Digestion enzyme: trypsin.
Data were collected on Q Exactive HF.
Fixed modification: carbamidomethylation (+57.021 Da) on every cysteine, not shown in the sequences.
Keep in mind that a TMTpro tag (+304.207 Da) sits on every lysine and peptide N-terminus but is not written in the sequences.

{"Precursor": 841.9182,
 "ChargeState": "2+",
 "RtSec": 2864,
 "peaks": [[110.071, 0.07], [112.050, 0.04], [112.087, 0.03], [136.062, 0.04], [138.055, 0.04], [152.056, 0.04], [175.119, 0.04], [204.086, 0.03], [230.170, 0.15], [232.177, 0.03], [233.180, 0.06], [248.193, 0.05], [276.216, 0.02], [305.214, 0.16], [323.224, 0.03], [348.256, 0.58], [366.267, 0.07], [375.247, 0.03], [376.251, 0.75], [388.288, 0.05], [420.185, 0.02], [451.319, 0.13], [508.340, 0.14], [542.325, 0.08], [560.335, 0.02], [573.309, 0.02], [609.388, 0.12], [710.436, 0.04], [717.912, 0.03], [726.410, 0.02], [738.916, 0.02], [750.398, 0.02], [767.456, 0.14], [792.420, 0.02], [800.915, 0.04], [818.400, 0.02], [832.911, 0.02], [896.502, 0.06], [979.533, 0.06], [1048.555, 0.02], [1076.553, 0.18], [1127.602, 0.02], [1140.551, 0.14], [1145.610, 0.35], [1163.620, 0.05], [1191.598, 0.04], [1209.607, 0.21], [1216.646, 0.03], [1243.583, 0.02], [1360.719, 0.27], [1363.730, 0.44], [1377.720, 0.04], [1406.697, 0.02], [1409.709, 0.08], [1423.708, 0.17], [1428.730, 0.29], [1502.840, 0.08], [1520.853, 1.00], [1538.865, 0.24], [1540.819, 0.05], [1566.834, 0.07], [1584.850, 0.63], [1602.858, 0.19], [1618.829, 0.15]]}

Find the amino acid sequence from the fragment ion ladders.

The uncharged mass of the precursor at m/z 841.9182 (2+) is 1681.822 Da.

Stepping through the y ions from the C-terminus, beginning from water plus a proton (19.018):
y1 451.319: +432.301 = K(+304.21)
y2 508.340: +57.021 = G
y3 609.388: +101.048 = T
y4 710.436: +101.048 = T
y5 767.456: +57.020 = G
y6 896.502: +129.046 = E
Delta mass, final y ion to intact peptide (MH+): 786.33 = a gap, left open

Combined: <gap 786.33>EGTTGK. These steps give only the mass of each gap.

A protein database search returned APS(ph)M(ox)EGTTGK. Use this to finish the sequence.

(tmtpro)-APS(ph)M(ox) weighs 786.331, for the gap of 786.33.
The whole peptide comes to 1681.824 Da, against 1681.822 measured.

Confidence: 0.99
Fragment assignments: 305.214: cleaved tag; 348.256: a1; 376.251: b1; 451.319: y1; 508.340: y2; 542.325: b3-H3PO4; 609.388: y3; 710.436: y4; 767.456: y5; 818.400: b5-H3PO4; 832.911: p-H2O++; 896.502: y6; 979.533: y7-CH4SO; 1209.607: y9-H3PO4; 1243.583: y9-CH4SO